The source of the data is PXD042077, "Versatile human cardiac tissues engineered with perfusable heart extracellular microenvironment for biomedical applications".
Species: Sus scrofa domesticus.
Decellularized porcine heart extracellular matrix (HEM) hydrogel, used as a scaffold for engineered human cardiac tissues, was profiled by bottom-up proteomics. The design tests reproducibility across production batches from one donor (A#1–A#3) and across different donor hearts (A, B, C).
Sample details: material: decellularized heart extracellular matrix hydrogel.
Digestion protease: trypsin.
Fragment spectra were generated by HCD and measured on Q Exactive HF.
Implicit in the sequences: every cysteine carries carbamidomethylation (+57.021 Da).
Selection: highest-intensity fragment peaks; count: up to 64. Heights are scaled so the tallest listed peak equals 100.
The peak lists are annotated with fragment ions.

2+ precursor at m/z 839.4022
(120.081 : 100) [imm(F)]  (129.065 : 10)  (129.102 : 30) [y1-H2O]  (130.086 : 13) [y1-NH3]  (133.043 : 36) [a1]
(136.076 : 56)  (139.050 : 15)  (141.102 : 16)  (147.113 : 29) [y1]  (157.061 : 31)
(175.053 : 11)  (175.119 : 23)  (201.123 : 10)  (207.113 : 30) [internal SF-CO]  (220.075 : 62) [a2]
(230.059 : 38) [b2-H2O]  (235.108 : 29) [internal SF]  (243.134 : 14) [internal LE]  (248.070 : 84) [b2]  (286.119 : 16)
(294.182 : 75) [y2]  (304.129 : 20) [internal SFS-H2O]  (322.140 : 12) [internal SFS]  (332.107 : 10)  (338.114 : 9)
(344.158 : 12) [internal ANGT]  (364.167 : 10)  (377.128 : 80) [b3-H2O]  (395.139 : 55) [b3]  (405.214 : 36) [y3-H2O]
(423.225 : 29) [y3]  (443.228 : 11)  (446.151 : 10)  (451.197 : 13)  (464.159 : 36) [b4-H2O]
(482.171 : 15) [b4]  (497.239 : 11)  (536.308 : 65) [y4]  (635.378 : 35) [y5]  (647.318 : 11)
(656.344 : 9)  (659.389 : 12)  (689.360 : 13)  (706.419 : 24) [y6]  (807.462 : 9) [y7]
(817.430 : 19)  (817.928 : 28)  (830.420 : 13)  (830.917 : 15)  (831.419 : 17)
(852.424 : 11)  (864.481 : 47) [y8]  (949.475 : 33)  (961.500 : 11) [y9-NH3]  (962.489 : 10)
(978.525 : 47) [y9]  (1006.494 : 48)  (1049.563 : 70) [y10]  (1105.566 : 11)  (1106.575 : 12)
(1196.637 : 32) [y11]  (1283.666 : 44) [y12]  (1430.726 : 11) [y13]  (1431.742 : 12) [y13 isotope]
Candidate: CSFSFANGTAVLEFK (prob. 99%)
Modified residues: only the fixed ones | Elemental formula: C76H112N18O23S | Calculated mass: 1676.7868 Da | Matched intensity: 70% | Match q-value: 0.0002 | Measured neutral mass: 1676.790 Da | Order taken from the database: C1-S2